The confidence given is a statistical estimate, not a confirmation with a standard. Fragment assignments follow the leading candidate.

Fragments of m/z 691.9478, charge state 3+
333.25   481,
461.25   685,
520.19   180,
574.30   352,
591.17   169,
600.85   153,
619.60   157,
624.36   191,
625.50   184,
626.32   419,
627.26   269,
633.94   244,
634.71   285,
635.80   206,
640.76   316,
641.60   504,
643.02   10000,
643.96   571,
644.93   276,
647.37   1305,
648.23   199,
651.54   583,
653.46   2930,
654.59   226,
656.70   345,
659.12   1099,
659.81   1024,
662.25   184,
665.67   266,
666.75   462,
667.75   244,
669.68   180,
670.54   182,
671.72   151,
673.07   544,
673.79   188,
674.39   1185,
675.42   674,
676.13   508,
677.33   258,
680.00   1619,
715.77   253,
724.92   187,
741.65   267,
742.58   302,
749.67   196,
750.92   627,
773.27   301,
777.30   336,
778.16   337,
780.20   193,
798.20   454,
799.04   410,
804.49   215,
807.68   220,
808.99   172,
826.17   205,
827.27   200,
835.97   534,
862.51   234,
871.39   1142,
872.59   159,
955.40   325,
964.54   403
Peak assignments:
333.25	y2 +WK
461.25	y4 +GA
574.30	y5 +L
804.49	y7 +ET
715.77	y12 2+
773.27	b7
871.39	b16 2+
Proposed sequence: EAEENAETS[+79.9663]DNETLGAWK
Conf.: likely, 70%
Lower-ranked matches: EAEENAET[+79.9663]SDNETLGAWK, unlikely, 30%

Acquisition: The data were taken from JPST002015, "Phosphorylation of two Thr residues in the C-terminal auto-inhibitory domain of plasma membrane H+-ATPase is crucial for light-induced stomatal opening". The sample was obtained from Arabidopsis thaliana. The study asks how blue light activates the plasma membrane H+-ATPase in Arabidopsis guard cells. Guard cell protoplasts pre-illuminated with red light were given a blue light pulse and sampled before and at timepoints after the pulse for phosphoproteome analysis. Site-directed mutants of AHA1 phosphosites were used to test function. Recorded for this sample: material: guard cell protoplasts; extract: phosphopeptides (HAMMOC enrichment). Proteins were subjected to digestion with trypsin. Source instrument: LTQ Orbitrap. Fragments were measured at unit resolution, so match them within 0.5 m/z.